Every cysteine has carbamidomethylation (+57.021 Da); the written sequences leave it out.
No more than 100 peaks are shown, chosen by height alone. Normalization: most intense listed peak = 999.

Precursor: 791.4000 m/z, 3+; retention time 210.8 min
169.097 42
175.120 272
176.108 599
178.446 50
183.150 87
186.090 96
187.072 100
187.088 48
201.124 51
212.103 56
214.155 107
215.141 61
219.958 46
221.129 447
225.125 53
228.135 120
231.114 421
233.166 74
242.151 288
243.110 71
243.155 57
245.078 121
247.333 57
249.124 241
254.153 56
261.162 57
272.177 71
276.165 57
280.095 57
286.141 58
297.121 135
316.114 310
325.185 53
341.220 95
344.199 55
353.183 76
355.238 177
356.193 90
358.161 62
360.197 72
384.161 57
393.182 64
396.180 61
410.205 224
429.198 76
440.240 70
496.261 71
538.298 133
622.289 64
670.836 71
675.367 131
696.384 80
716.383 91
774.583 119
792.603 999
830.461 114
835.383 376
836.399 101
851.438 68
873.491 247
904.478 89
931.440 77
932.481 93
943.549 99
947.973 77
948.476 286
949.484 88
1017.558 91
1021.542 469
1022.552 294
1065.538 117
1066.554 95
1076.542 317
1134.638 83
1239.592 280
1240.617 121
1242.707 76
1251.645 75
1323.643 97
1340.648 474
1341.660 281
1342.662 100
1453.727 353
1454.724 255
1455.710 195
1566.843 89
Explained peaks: y(1) 175.120; y(4) 538.298; y(5) 675.367; y(6) 835.383; y(7) 948.476; y(8) 1076.542; y(9) 1239.592; y(10) 1340.648; y(10)++ 670.836; y(11) 1453.727; y(12) 1566.843; y(14)++ 904.478; b(2) 249.124; y(7)-NH3 931.440; y(10)-NH3 1323.643; b(2)-H2O 231.114; a(2) 221.129; ADE internal 316.114; DEL internal 358.161; ADEL internal 429.198; y(7) isotope 949.484; y(10) isotope 1341.660; y(10) 2nd isotope 1342.662; y(11) isotope 1454.724
Peptide candidates: {"FTADELQILTYQLCHTYVR selected as M+1": "high, 90%"}
Molecular formula: C107H163N27O32S
Calculated monoisotopic mass: 2370.1678 Da
Matched intensity: 41%
Observed mass: 2371.178 Da (M+1 peak)

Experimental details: The sample originates from Homo sapiens. The sample: material: colon mucosa biopsy (sigmoid); clinical group: healthy control; method: nanoLC C18, Q Exactive Plus, positive DDA, label-free. Proteins were cut into peptides with trypsin. Fragmentation type: HCD.